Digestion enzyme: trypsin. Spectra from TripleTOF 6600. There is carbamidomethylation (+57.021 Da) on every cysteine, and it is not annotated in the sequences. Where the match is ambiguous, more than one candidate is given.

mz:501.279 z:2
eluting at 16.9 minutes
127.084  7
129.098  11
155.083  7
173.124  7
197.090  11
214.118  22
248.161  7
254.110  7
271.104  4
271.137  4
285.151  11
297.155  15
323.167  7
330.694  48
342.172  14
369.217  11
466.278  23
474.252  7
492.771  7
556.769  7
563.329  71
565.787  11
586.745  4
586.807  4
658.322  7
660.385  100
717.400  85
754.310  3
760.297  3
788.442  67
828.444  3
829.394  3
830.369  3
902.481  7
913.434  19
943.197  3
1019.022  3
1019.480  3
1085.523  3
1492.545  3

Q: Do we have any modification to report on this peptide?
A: No.

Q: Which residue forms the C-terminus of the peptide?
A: It is arginine (R).

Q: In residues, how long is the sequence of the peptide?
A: Number of residues: 10.

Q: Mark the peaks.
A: 660.385 (y6+) | 717.400 (y7+) | 563.329 (y5+) | 788.442 (y8+) | 330.694 (y6++) | 466.278 (y4+) | 214.118 (b2+) | 342.172 (b4+) | 197.090 (b2-NH3+) | 285.151 (b3+) | 492.771 (precursor-NH3++) | 902.481 (y9+)

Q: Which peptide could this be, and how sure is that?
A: VNAGPPPPPR, confident

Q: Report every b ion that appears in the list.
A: b2, b3 and b4.

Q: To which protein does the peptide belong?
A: 29 kDa ribonucleoprotein A, chloroplastic (LOC101506850, A0A1S2Y215), residues 159 to 168.

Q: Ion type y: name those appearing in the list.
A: y4, y5, y6, y7, y8 and y9.

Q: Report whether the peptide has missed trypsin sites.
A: Zero missed sites.